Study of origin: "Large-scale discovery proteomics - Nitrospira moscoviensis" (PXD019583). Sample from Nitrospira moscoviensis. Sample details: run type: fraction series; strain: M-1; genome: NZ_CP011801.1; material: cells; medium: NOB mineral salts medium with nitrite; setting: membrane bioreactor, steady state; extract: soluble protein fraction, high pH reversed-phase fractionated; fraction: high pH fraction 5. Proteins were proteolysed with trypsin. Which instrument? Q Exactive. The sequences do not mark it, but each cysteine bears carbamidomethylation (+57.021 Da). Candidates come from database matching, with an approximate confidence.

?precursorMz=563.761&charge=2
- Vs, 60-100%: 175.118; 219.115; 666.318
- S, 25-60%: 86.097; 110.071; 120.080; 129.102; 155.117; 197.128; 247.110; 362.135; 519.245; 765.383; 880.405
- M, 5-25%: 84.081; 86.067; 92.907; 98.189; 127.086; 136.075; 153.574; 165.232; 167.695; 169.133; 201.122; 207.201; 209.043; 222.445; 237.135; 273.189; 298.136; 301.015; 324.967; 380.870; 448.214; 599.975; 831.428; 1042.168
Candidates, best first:
* M[Oxidation]VDVFASADR, probability 99%
Modifications: oxidation on M1 | Calculated mass: 1125.5125 Da | Share of listed intensity explained: 50% | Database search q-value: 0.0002 | Source protein: Uncharacterized protein (NITMOv2_4221, A0A0K2GI29) | Neutral mass: 1125.507 Da
Annotation:
120.080	F immonium
175.118	y1
219.115	a2
247.110	b2
298.136	b3-64
362.135	b3
448.214	y4
519.245	y5
666.318	y6
765.383	y7
880.405	y8